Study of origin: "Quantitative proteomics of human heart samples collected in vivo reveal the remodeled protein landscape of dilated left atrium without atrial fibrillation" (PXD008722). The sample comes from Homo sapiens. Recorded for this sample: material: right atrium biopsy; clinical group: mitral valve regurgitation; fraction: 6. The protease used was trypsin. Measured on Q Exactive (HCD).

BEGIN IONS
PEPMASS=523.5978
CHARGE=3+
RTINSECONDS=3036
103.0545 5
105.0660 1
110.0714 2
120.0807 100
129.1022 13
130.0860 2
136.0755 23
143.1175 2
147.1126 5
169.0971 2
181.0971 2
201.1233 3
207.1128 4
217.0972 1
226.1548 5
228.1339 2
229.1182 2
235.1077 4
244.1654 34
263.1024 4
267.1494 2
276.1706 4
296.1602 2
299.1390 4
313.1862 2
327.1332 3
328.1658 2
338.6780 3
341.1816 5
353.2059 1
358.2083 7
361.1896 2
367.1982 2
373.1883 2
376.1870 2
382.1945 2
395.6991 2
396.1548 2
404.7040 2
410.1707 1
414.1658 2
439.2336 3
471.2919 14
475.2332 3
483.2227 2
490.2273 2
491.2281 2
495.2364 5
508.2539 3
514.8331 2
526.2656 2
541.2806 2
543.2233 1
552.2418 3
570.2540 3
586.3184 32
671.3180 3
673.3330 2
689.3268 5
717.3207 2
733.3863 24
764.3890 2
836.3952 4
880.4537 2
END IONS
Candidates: {"FKYYSFFDLNPK": "95%"}
Calculated mass: 1567.7711 Da; Precursor mass error: +0.3 ppm; Matched intensity: 82%; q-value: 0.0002; Precursor neutral mass: 1567.772 Da
Fragment ions: 120.08 is imm F, 129.10 is y1-H2O, 130.09 is y1-NH3, 136.08 is imm Y, 147.11 is y1, 201.12 is internal-DL-CO, 207.11 is internal-SF-CO, 217.10 is internal-SF-H2O, 226.15 is y2-H2O, 228.13 is internal-LN, 229.12 is internal-DL, 235.11 is internal-SF, 244.17 is y2, 263.10 is internal-FD, 276.17 is b2, 299.14 is internal-YY-CO, 327.13 is internal-YY, 341.18 is y3-NH3, 358.21 is y3, 367.20 is y6++, 376.19 is internal-FDL, 396.15 is internal-YYS-H2O, 410.17 is internal-FFD, 414.17 is internal-YYS, 439.23 is b3, 471.29 is y4, 490.23 is internal-FDLN, 586.32 is y5, 671.32 is b5-H2O, 689.33 is b5, 733.39 is y6, 836.40 is b6, 880.45 is y7